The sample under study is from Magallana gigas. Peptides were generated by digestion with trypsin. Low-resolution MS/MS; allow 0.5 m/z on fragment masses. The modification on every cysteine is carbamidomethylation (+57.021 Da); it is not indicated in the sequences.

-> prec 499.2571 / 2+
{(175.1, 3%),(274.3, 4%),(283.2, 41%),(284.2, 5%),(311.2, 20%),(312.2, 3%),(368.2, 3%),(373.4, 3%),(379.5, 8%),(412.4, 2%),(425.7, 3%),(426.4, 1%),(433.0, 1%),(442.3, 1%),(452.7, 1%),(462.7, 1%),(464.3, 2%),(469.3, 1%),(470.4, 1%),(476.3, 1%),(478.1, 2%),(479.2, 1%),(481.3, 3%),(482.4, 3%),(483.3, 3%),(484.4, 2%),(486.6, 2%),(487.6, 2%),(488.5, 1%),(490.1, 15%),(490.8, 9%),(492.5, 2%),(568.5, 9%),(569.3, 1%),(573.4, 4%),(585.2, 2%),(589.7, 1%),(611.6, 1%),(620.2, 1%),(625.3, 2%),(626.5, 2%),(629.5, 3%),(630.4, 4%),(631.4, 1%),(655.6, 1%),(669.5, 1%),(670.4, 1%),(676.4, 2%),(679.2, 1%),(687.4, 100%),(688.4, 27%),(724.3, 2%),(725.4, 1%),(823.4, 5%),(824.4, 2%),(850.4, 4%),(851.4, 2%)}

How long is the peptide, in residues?
Its length is 8 residues.

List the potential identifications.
{"FYGEQVVR": "99%"}

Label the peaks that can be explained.
175.1 y1, 274.3 y2, 283.2 a2, 311.2 b2, 368.2 b3, 373.4 y3, 483.3 y4-H2O, 490.1 precursor-H2O++, 625.3 b5, 630.4 y5, 631.4 y5 M+1, 687.4 y6, 688.4 y6 M+1, 724.3 b6, 725.4 b6 M+1, 823.4 b7, 824.4 b7 M+1, 850.4 y7, 851.4 y7 M+1

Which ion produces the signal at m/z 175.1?
The annotation at m/z 175.1 is y1, which stands for the last residue (R), charge 1+.